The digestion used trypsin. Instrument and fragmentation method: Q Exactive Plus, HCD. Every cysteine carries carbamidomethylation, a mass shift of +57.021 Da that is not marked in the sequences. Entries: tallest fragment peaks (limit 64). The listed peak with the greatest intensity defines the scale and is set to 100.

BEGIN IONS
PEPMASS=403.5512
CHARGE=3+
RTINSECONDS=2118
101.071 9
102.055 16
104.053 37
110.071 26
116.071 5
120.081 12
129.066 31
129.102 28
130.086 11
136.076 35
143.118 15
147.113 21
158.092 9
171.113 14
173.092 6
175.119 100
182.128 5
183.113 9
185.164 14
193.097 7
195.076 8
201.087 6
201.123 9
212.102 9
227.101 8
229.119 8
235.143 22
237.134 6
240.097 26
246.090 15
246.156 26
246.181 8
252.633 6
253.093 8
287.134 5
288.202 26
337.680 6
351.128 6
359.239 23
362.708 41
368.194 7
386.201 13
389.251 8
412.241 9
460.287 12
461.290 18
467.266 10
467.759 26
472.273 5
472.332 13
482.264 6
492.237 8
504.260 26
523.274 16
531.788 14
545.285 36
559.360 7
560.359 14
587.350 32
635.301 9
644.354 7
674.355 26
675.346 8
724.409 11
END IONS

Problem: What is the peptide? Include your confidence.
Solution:
1. EQQVHDLIAR (0.99)

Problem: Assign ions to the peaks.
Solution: 175.119: y1+, 362.708: y6++, 587.350: y5+, 467.759: y8-NH3++, 246.156: y2+, 240.097: b2-H2O+, 110.071: immonium H, 359.239: y3+, 102.055: a1+, 531.788: y9-NH3++, 724.409: y6+, 467.266: y8-H2O++, 412.241: y7++, 158.092: y1-NH3+, 101.071: immonium Q

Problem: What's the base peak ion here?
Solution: m/z 175.119 represents y1+, namely the last residue (R), charge 1+.

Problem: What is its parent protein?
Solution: TRAM domain-containing protein (AXG93_725s1390, A0A176WED6), residues 248 to 257 (other genes whose proteins hold it: 1).

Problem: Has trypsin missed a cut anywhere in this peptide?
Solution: No, none.

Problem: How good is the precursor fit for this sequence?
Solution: Against the calculated m/z of 403.5509, the error is +0.7 ppm.